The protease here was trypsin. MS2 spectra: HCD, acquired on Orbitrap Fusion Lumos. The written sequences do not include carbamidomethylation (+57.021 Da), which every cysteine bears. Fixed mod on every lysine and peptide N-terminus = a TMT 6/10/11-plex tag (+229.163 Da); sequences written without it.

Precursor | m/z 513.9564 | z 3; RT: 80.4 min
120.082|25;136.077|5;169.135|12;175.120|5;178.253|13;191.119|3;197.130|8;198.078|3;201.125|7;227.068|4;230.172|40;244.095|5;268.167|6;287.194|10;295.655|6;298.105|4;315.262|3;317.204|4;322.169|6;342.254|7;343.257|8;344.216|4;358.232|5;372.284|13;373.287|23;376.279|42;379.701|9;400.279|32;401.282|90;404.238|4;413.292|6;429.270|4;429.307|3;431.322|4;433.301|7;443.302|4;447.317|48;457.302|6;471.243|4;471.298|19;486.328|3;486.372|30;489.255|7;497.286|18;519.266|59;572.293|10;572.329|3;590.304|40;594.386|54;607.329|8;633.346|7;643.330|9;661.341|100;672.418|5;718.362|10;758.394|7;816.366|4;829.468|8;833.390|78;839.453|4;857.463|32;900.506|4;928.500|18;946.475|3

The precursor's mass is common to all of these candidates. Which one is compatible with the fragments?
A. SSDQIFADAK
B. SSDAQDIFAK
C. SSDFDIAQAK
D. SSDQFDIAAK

B
The number of matched b and y ions is 5 for A, 10 for B, 5 for C and 5 for D.

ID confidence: 0.99
Interpreted peaks: 120.082 -> imm. F | 230.172 -> cleaved tag | 317.204 -> b1 | 376.279 -> y1 | 404.238 -> b2 | 429.307 -> y2-H2O | 447.317 -> y2 | 519.266 -> b3 | 572.293 -> b4-H2O | 590.304 -> b4 | 594.386 -> y3 | 718.362 -> b5 | 816.366 -> b6-NH3 | 833.390 -> b6 | 946.475 -> b7